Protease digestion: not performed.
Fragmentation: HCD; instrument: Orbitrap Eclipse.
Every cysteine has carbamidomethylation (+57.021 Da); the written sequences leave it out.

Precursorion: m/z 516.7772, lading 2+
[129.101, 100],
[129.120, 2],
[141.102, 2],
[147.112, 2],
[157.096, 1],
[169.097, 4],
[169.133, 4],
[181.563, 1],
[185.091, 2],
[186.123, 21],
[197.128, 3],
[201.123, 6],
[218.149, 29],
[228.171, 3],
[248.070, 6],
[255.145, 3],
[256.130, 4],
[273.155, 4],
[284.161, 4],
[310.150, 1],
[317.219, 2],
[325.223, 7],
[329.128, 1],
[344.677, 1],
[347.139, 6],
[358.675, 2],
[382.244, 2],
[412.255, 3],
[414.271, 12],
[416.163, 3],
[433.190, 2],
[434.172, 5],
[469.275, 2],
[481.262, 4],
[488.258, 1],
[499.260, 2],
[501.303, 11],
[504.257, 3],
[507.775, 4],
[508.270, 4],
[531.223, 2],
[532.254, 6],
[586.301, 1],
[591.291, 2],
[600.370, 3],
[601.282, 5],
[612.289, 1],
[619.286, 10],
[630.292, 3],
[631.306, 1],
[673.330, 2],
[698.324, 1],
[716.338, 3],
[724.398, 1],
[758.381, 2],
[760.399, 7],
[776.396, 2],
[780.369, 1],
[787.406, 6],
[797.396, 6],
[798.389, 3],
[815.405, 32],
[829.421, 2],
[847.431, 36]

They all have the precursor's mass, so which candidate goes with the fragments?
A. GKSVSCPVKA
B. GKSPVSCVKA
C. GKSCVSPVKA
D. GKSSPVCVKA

Option C. b and y ions with a match: 12 for A, 10 for B, 16 for C and 9 for D.

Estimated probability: 99%
Fragment ions:
218.149 y2
317.219 y3
414.271 y4
501.303 y5
600.370 y6
760.399 y7
847.431 y8
186.123 b2
273.155 b3
433.190 b4
532.254 b5
619.286 b6
310.150 b6++
716.338 b7
358.675 b7++
815.405 b8
201.123 y2-NH3
829.421 y8-H2O
169.097 b2-NH3
255.145 b3-H2O
256.130 b3-NH3
416.163 b4-NH3
601.282 b6-H2O
698.324 b7-H2O
797.396 b8-H2O
798.389 b8-NH3
504.257 a5
591.291 a6
787.406 a8
507.775 precursor-H2O++
508.270 precursor-NH3++
157.096 internal SP-CO
169.133 internal PV-CO
185.091 internal SP
197.128 internal PV
228.171 internal VK
248.070 internal SC
284.161 internal VSP
325.223 internal PVK
329.128 internal SCV-H2O
347.139 internal SCV
412.255 internal SPVK
434.172 internal SCVS